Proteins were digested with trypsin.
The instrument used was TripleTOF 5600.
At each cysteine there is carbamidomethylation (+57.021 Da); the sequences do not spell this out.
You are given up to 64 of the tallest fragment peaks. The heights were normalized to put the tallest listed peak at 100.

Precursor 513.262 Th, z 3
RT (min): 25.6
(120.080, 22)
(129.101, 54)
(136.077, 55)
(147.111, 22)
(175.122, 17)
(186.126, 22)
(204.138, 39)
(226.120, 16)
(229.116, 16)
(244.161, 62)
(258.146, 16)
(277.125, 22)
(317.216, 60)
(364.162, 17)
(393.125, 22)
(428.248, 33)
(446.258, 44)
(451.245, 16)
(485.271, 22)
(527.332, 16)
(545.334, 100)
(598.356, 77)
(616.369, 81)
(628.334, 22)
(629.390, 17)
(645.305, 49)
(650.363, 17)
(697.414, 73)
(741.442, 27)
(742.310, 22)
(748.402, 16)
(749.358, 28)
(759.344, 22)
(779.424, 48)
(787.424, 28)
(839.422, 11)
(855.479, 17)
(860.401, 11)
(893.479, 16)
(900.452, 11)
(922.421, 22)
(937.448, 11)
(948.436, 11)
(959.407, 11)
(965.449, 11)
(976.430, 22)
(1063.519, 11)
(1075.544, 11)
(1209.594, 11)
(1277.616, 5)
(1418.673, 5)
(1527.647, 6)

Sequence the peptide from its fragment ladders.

Since the precursor at m/z 513.262 has charge 3+, its neutral mass is 1536.764 Da.

y ladder as read from the C-terminus, with water plus a proton (19.018) as the base:
y1 147.111: +128.093 = K
y2 204.138: +57.027 = G
y3 317.216: +113.078 = L/I
y4 446.258: +129.042 = E
y5 545.334: +99.076 = V
y6 616.369: +71.035 = A
y7 779.424: +163.055 = Y
y8 893.479: +114.055 = N
Gap between the last y ion and the whole peptide (MH+): 644.29 = unidentified residues

We read the b series from the N-terminus, starting from a proton (1.007):
b ion 485.271: +484.264 = unidentified residues
b ion 645.305: +160.034 = C(+57.02)
b ion 759.344: +114.039 = N
b ion 922.421: +163.077 = Y

Result: [484.264 Da]CNYAVELGK, incomplete where a mass is shown. L is written for L/I.

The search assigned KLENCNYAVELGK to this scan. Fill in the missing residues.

Gap 484.264 -> KLEN (484.265)
Peptide mass: 1536.761 Da (calculated).

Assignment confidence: firm
Fragment ions: 129.10 y1-H2O; 136.08 Y immonium; 147.11 y1; 186.13 y2-H2O; 204.14 y2; 317.22 y3; 428.25 y4-H2O; 446.26 y4; 485.27 b4; 545.33 y5; 598.36 y6-H2O; 616.37 y6; 645.31 b5; 742.31 b6-NH3; 759.34 b6; 779.42 y7; 893.48 y8; 922.42 b7; 976.43 b8-NH3